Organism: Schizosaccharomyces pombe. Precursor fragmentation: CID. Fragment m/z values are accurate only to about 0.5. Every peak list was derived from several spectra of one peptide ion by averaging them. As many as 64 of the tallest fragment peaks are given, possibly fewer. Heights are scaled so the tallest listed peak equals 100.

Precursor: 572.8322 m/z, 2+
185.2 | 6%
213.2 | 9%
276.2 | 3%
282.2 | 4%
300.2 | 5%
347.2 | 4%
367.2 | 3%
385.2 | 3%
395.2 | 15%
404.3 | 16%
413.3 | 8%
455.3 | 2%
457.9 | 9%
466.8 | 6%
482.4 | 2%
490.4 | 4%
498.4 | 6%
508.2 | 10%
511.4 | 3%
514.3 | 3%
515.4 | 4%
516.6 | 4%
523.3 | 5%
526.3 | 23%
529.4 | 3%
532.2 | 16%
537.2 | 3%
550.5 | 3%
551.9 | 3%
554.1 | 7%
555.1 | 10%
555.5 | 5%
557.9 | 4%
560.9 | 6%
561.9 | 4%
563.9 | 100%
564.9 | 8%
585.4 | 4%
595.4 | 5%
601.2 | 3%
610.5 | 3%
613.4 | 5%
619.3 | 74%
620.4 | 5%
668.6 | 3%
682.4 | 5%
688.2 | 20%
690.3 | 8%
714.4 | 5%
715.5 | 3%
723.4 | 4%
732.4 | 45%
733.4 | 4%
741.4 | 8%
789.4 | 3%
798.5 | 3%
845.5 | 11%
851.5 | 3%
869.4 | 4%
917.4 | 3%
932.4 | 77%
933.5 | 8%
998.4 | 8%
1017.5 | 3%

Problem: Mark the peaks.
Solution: {"y2": 276.2, "y3": 347.2, "y4": 404.3, "y5": 532.2, "y6": 619.3, "y7": 732.4, "y8": 845.5, "y9": 932.4, "y9 2+": 466.8, "y10 2+": 523.3, "b2": 213.2, "b3": 300.2, "b4": 413.3, "b5": 526.3, "b6": 613.4, "b7": 741.4, "b8": 798.5, "y6-H2O": 601.2, "y7-H2O": 714.4, "y9-H2O 2+": 457.9, "b3-H2O": 282.2, "b4-H2O": 395.2, "b5-H2O": 508.2, "b6-H2O": 595.4, "b7-H2O": 723.4, "b9-H2O": 851.5, "a2": 185.2, "a4": 385.2, "a5": 498.4, "a6": 585.4, "p-H2O 2+": 563.9, "y6 13C": 620.4, "y7-H2O 13C": 715.5, "y7 13C": 733.4, "y9 13C": 933.5}

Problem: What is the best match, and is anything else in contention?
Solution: VLSLISQGAEK (almost certain)